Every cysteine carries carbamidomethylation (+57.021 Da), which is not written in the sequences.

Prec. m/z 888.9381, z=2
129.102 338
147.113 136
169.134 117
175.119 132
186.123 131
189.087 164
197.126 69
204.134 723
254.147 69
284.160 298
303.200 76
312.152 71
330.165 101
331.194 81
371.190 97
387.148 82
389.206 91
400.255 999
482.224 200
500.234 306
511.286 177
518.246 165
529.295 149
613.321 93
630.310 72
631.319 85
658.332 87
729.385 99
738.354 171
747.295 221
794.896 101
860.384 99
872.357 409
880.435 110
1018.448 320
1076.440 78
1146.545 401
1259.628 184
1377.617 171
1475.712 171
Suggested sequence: STISEIKECAEEPVGK [0.99]
PTMs: only the fixed ones | Formula: C74H125N19O29S | Error: +0.3 ppm | Matched intensity: 75% | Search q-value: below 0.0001 | Species: Mus musculus | Stretches of unproven order: S1-T2, E8-E11
Peak labels:
- y1-H2O+, 129.102
- y1+, 147.113
- internal-PV-CO, 169.134
- y2-H2O+, 186.123
- b2+, 189.087
- internal-PV, 197.126
- y2+, 204.134
- b3-H2O+, 284.160
- y3+, 303.200
- internal-ISE, 330.165
- b4-H2O+, 371.190
- b4+, 389.206
- y4+, 400.255
- b5-H2O+, 500.234
- y5-H2O+, 511.286
- b5+, 518.246
- y5+, 529.295
- b6-H2O+, 613.321
- y13++, 738.354
- y14++, 794.896
- y9+, 1018.448
- y10+, 1146.545
- y11+, 1259.628
- b12+, 1377.617
- y13+, 1475.712

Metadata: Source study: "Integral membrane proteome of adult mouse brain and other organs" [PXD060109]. Species sampled: Mus musculus. Protease: trypsin.